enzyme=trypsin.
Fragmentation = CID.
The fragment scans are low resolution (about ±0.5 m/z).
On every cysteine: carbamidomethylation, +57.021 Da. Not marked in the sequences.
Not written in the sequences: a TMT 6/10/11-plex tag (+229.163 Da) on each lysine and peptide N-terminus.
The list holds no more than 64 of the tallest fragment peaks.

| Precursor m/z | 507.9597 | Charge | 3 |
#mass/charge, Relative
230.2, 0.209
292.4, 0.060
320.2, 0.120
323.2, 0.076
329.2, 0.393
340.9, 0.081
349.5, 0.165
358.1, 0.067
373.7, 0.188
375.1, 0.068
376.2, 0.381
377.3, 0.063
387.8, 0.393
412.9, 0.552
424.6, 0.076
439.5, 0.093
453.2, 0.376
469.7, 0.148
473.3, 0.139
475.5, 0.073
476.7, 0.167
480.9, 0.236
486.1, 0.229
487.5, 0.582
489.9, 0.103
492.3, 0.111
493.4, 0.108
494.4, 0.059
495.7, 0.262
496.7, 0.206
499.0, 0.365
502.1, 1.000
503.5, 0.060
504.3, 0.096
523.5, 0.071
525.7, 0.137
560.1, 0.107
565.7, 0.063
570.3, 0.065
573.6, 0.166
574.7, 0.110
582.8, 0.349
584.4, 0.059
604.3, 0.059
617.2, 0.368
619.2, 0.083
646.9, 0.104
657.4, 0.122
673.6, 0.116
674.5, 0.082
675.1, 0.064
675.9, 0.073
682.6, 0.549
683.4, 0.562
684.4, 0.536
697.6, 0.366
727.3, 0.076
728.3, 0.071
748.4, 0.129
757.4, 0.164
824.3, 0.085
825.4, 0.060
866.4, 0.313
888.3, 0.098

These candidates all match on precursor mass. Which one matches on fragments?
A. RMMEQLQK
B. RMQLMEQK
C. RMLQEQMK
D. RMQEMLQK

D fits best. Looking at matched b and y ions, we get 7 for A, 6 for B, 3 for C and 11 for D.

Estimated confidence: high, 99%
Ions assigned:
* 323.2 = b3++
* 376.2 = y1+
* 377.3 = y1+ 13C
* 387.8 = b4++
* 439.5 = y5++
* 453.2 = b5++
* 502.1 = p-H2O+++
* 503.5 = y6++
* 504.3 = y2+
* 617.2 = y3+ or a3+
* 748.4 = y4+